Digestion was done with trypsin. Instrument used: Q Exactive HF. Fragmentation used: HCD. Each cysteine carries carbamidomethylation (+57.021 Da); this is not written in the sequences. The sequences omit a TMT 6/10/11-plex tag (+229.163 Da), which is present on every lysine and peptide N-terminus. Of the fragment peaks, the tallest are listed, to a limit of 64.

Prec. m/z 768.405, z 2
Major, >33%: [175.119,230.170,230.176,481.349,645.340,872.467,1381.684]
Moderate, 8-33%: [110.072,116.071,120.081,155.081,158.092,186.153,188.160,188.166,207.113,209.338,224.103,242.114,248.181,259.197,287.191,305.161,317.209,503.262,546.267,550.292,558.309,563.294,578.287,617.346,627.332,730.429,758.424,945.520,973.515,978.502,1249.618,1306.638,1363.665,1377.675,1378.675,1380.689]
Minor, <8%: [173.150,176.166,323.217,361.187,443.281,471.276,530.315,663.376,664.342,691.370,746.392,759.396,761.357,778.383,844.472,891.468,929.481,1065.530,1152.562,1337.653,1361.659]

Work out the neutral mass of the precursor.
1534.795 Da, obtained as 2 × (m/z − 1.00728).

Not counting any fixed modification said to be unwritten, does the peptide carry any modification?
No, there is none to report.

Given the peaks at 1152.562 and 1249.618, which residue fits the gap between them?
That is a gap of 97.056, so it matches proline (P) (residue mass 97.053).

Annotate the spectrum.
120.081 is imm F, 158.092 is y1-NH3, 175.119 is y1, 224.103 is int. PGS-H2O, 230.170 is tag ion, 242.114 is int. PGS, 259.197 is a1, 287.191 is b1, 305.161 is y2-NH3, 443.281 is a3, 471.276 is b3, 530.315 is a4, 546.267 is y5-NH3, 558.309 is b4, 563.294 is y5, 617.346 is a5, 627.332 is b5-H2O, 645.340 is b5, 664.342 is y6, 730.429 is a6, 758.424 is b6, 759.396 is p-H2O(2+), 761.357 is y7-NH3, 778.383 is y7, 844.472 is a7, 872.467 is b7, 891.468 is y8, 945.520 is a8, 973.515 is b8, 978.502 is y9, 1065.530 is y10, 1152.562 is y11, 1249.618 is y12

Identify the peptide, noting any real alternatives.
GPSSSLNTPGSFR
Estimated probability: 99%

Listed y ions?
y1, y5, y6, y7, y8, y9, y10, y11 and y12.